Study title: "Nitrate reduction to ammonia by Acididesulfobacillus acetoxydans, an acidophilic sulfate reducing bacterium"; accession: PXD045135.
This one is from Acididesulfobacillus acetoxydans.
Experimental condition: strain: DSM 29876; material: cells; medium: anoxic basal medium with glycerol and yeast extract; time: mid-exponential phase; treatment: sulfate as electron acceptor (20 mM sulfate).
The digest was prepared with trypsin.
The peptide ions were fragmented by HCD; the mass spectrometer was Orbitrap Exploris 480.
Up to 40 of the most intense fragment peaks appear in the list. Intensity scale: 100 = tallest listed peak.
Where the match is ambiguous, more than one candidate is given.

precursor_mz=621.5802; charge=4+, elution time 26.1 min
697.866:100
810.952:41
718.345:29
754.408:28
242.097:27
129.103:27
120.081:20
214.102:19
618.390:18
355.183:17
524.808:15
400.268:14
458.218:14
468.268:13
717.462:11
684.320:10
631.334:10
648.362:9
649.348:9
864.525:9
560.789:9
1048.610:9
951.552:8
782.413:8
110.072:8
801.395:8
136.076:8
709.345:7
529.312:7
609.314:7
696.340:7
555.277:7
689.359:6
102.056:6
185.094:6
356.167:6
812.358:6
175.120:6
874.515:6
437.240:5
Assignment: TPKLDELEHGPW[Dioxidation]PSFVTEIKK, probability 0.40
Precursor neutral mass: 2482.292 Da
Fragment matches: 618.390 is y5, 717.462 is y6 +V, 864.525 is y7 +F, 951.552 is y8 +S, 1048.610 is y9 +P, 524.808 is y9^2, 355.183 is b9^3, 560.789 is b10^2 +G, 609.314 is b11^2 +P, 718.345 is b12^2 +W[Dioxidation], 129.103 is y1-H2O, 709.345 is b12-H2O^2, 801.395 is b14-H2O^2, 102.056 is Imm-E, 110.072 is Imm-H, 120.081 is Imm-F